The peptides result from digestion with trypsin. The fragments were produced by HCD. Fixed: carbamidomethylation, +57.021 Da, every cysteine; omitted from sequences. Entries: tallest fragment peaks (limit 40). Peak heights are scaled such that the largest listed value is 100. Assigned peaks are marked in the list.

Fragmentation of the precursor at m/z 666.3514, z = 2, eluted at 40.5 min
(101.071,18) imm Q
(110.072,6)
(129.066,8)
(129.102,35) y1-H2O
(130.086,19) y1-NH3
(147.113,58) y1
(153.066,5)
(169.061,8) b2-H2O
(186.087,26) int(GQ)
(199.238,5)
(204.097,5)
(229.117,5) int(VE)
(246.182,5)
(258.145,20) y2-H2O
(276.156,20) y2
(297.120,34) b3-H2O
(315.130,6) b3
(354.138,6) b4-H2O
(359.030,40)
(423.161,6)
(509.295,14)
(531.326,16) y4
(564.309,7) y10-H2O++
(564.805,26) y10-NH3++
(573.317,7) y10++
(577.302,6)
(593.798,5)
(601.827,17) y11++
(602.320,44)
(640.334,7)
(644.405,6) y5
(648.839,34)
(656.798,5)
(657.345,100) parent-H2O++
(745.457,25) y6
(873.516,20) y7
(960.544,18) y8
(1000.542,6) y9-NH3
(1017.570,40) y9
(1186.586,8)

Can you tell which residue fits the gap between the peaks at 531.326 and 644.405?
The spacing comes out at 113.079. That corresponds to leucine or isoleucine (L/I), residue mass 113.084.

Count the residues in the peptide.
Residues: 12.

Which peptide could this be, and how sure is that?
EGQGSQTLRVEK
Certainty: 99%

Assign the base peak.
The peak at m/z 657.345 belongs to parent-H2O++, i.e. the whole peptide after loss of water.

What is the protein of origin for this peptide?
Proton-coupled zinc antiporter SLC30A9, mitochondrial (SLC30A9, Q6PML9), residues 74 to 85.

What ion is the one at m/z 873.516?
It is y7 at m/z 873.516: the last 7 residues (QTLRVEK), charge 1+.

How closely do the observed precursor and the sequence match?
The error is +3.1 ppm relative to the theoretical m/z of 666.3493.